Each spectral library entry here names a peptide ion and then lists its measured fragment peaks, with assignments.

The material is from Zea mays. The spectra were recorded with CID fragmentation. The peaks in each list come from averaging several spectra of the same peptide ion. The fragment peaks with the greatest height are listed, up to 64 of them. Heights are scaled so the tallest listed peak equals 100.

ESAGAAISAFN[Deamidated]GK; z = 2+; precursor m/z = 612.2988
252.09 / 3.3
253.09 / 2.5
270.10 / 8.8 = b3-H2O
319.15 / 15.1 = y3
328.12 / 8.3
370.17 / 6.2
388.24 / 3.7
398.16 / 35.8 = b5-H2O
425.18 / 2.2
425.72 / 4.5
466.22 / 19.6 = y4
469.20 / 23.9 = b6-H2O
487.21 / 13.9 = b6
504.25 / 4.1 = y11^2+
508.24 / 4.3
537.26 / 21.3 = y5
547.80 / 92.8
559.28 / 13.4
572.33 / 25.9
576.32 / 5.8
582.28 / 5.3 = b7-H2O
594.26 / 6.2
598.77 / 3.3
600.29 / 4.7 = b7
623.27 / 38.2
624.29 / 100.0 = y6
651.33 / 9.0
652.34 / 2.1
672.35 / 25.5
673.38 / 15.2
708.36 / 4.3
736.35 / 53.2
737.37 / 86.3 = y7
787.42 / 21.7
803.42 / 3.5
808.41 / 79.5 = y8
821.44 / 5.6
849.44 / 11.8
879.45 / 29.5 = y9
900.50 / 15.8
908.42 / 10.5
911.48 / 3.7
936.47 / 37.5 = y10
947.46 / 2.1
949.49 / 7.9
997.55 / 54.8
1007.50 / 25.8 = y11
1009.50 / 7.1
1094.62 / 4.8
Confidence in the match: near certain, 99%

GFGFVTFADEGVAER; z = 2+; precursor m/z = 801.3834
262.11 / 15.4 = b3
304.16 / 8.6 = y2
358.20 / 7.4
361.18 / 8.5
381.19 / 37.9 = a4
409.18 / 30.3 = b4
463.23 / 8.4
480.25 / 36.5 = a5
486.26 / 7.9
508.25 / 29.0 = b5
510.23 / 6.9
531.28 / 19.7 = y5
564.31 / 6.7
569.30 / 6.1
581.30 / 10.5 = a6
587.31 / 11.7
591.28 / 9.9 = b6-H2O
592.30 / 15.3
597.28 / 8.1 = y11^2+
609.30 / 23.4 = b6
630.31 / 10.4
660.32 / 21.0 = y6
676.88 / 7.5
677.37 / 12.6
685.88 / 100.0
699.33 / 7.6 = y13^2+
720.36 / 8.5
721.39 / 12.5
721.90 / 8.3
738.35 / 13.0 = b7-H2O
756.36 / 11.5 = b7
775.35 / 43.5 = y7
784.46 / 52.3
792.36 / 18.6 = precursor-H2O^2+
818.41 / 7.2
821.41 / 11.5
827.40 / 7.6 = b8
846.38 / 66.4 = y8
871.45 / 14.8
885.50 / 30.5
895.92 / 14.1
938.93 / 12.2
939.43 / 18.3
993.45 / 61.2 = y9
1013.56 / 31.2
1094.50 / 96.6 = y10
1126.64 / 8.4
1193.56 / 31.0 = y11
Confidence in the match: near certain, 99%

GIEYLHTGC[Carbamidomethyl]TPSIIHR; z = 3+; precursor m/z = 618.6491
361.71 / 22.9 = y6^2+
425.25 / 36.4 = y3
497.24 / 10.2
538.33 / 21.8 = y4
610.78 / 16.0
625.37 / 40.9 = y5
630.81 / 15.0 = y11-H2O^2+
638.35 / 23.2
639.36 / 23.2
639.81 / 25.5 = y11^2+
644.29 / 15.6
696.36 / 17.1 = y12^2+
710.39 / 10.5
722.42 / 100.0 = y6
781.37 / 32.7
806.44 / 45.5 = y7-NH3
807.44 / 57.3
816.41 / 16.1
817.41 / 18.7
833.40 / 24.5 = y14-H2O^2+
833.90 / 36.3 = y14-NH3^2+
842.41 / 64.2 = y14^2+
872.47 / 28.1
873.47 / 54.7
1040.51 / 12.6 = y9
1132.49 / 13.6 = b10
1141.56 / 16.8 = y10
Confidence in the match: near certain, 99%

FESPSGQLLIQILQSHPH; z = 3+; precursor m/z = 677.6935
249.12 / 26.1 = a2
277.11 / 33.7 = b2
364.14 / 20.4 = b3
477.21 / 30.0 = y4
480.24 / 22.2 = y8^2+
556.64 / 25.2 = y15^3+
570.28 / 20.6
579.98 / 16.1
585.65 / 26.6 = y16^3+
596.33 / 21.5 = int(PSGQLL)
605.27 / 50.5
683.36 / 21.3
709.41 / 20.4
718.35 / 100.0 = y6
733.30 / 20.7 = b7
785.93 / 17.3 = y14^2+
796.44 / 16.8
831.44 / 46.9 = y7
834.45 / 62.7 = y15^2+
837.47 / 8.9
846.39 / 48.4 = b8
877.97 / 90.9 = y16^2+
924.50 / 15.2
941.47 / 17.7 = b9-H2O
942.47 / 37.1 = y17^2+
959.48 / 85.0 = b9
1072.58 / 40.9
1185.66 / 10.5 = y10
1200.62 / 14.3 = b11
Confidence in the match: near certain, 99%

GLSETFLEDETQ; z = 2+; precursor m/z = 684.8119
248.12 / 37.8 = y2
306.13 / 10.3
328.11 / 15.8 = int(DET-H2O)
346.12 / 20.5 = int(DET)
369.17 / 24.6 = b4-H2O
416.18 / 17.2
444.24 / 16.1
457.15 / 32.8
470.22 / 35.2 = b5-H2O
474.17 / 43.2 = y4-H2O
475.16 / 26.0 = y4-NH3
477.18 / 20.6
487.19 / 27.7 = int(LEDE)
488.23 / 47.5 = b5
492.19 / 22.4 = y4
516.22 / 20.0
516.25 / 17.3
560.27 / 21.4
585.21 / 18.5
588.25 / 27.6
591.26 / 19.8
599.27 / 30.9
603.21 / 31.2 = y5-H2O
607.31 / 46.7 = a6
617.28 / 100.0 = b6-H2O
621.23 / 81.7 = y5
635.30 / 54.3 = b6
708.32 / 11.5
717.29 / 35.0 = y6-NH3
720.38 / 41.9 = a7
722.36 / 50.0
723.35 / 19.6
728.30 / 8.9
730.37 / 38.2 = b7-H2O
730.88 / 12.2
734.31 / 78.0 = y6
736.32 / 24.0
748.37 / 46.1 = b7
822.43 / 41.1
833.40 / 10.1
877.42 / 28.0 = b8
881.38 / 40.4 = y7
940.40 / 12.2
951.38 / 22.0
952.45 / 24.3
964.42 / 30.0 = y8-H2O
982.41 / 24.5 = y8
992.44 / 19.0 = b9
1103.49 / 21.5 = b10-H2O
1185.56 / 28.1
Confidence in the match: near certain, 99%

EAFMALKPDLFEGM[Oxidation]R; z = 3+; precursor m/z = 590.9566
251.12 / 14.4
315.17 / 17.9 = y3-CH4SO
348.15 / 14.0 = b3
379.18 / 9.7
385.18 / 12.1
444.21 / 16.6 = y4-CH4SO
461.18 / 12.7 = b4-H2O
491.22 / 12.2
494.26 / 25.3
508.21 / 36.7 = y4
524.59 / 19.3
532.21 / 21.2 = b5-H2O
539.34 / 9.3
554.77 / 48.1 = y9^2+
567.25 / 15.4
569.78 / 18.1
586.28 / 11.8
603.35 / 6.9
611.31 / 18.2 = y10^2+
614.83 / 19.9 = y11-CH4SO^2+
615.34 / 11.7 = y11-CH4SO^2+ isotope
623.31 / 91.4 = b11-H2O^2+
625.32 / 6.1
638.38 / 18.9
646.83 / 79.2 = y11^2+
655.27 / 26.5 = y5
671.82 / 7.7
680.34 / 34.6 = y12-CH4SO^2+
704.37 / 14.8 = y6-CH4SO
712.35 / 74.0 = y12^2+
713.34 / 21.0
722.37 / 48.6
735.85 / 44.2
753.88 / 8.6 = y13-CH4SO^2+
768.36 / 13.5 = y6
775.39 / 8.2
778.36 / 5.0
785.88 / 59.0 = y13^2+
795.92 / 18.1
819.39 / 7.2 = y7-CH4SO
819.90 / 18.2
820.40 / 27.3
883.39 / 11.8 = y7
889.41 / 9.2
904.45 / 26.0
905.46 / 29.2
916.44 / 55.4 = y8-CH4SO
980.44 / 100.0 = y8
985.47 / 10.0 = b9-H2O
1044.53 / 9.5 = y9-CH4SO
1047.53 / 5.3
1116.57 / 5.7 = b10
Confidence in the match: near certain, 99%